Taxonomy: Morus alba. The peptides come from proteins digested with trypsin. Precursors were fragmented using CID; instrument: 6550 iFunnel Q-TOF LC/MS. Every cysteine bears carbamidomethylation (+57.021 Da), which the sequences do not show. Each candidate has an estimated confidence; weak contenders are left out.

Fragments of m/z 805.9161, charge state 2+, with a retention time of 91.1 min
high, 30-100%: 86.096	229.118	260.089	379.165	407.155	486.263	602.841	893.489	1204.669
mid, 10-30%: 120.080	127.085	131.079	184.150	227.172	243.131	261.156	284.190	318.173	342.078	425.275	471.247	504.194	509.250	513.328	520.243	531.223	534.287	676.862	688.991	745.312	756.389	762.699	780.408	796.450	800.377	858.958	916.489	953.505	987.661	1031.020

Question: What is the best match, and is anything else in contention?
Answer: SDGFPTILFFPAGNK
Confidence: 99%

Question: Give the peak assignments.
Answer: y2 261.156; y3 318.173; y5 486.263; y7 780.408; y8 893.489; y11 1204.669; y11++ 602.841; b3 260.089; b4 407.155; PTIL internal 425.275; immonium L/I 86.096; immonium F 120.080

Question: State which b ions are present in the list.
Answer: b3 and b4.